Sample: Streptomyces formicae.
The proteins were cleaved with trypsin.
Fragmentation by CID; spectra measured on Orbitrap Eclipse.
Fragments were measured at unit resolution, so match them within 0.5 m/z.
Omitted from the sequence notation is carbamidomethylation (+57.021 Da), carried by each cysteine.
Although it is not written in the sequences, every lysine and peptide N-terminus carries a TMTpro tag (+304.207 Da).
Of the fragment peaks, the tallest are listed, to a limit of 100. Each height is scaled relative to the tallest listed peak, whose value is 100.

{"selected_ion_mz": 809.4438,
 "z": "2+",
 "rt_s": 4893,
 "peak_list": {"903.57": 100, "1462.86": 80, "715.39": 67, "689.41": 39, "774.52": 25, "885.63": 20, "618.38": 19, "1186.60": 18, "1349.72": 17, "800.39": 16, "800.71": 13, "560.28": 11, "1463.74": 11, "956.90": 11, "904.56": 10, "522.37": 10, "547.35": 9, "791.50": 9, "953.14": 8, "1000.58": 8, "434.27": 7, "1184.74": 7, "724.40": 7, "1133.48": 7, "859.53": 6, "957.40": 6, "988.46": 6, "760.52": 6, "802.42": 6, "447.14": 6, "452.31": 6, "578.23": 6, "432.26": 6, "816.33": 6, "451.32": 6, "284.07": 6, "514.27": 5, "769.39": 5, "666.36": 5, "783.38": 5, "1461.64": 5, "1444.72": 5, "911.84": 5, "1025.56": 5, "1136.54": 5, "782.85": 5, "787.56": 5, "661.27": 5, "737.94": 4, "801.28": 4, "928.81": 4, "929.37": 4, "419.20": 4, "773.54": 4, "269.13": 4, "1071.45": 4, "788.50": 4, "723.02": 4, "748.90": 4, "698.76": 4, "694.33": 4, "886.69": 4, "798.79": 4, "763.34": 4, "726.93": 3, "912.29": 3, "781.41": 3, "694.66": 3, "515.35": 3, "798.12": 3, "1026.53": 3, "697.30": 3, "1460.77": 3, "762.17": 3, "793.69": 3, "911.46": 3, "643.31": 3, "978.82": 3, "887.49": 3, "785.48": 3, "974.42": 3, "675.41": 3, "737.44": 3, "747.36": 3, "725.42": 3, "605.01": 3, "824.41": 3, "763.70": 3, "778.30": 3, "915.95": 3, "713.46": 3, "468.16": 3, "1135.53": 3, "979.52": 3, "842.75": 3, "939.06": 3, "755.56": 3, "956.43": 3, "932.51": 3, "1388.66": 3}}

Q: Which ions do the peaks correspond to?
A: b6 903.57; b11 1462.86; y6 715.39; b4 689.41; a5 774.52; b6-18 885.63; b3 or y5 618.38; b9 1186.60; b10 1349.72; precursor-18(2+) 800.39; b11 isotope 1463.74; b6 isotope 904.56; b2 547.35; b7 or y9 1000.58; b1 434.27; y11 1184.74; b5 802.42; y3 432.26; y7 816.33; b11-18 1444.72; y2 269.13; b6-18 isotope 886.69; y6-18 697.30; y8-18 911.46

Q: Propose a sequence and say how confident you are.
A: ELAALTPGEYLH (almost certain, 99%)

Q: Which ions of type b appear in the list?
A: b1, b2, b4, b5, b6, b9, b10 and b11.

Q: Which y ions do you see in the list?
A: y2, y3, y6, y7 and y11.

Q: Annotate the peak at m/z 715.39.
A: The signal at m/z 715.39 is annotated y6: the last 6 residues (PGEYLH), charge 1+.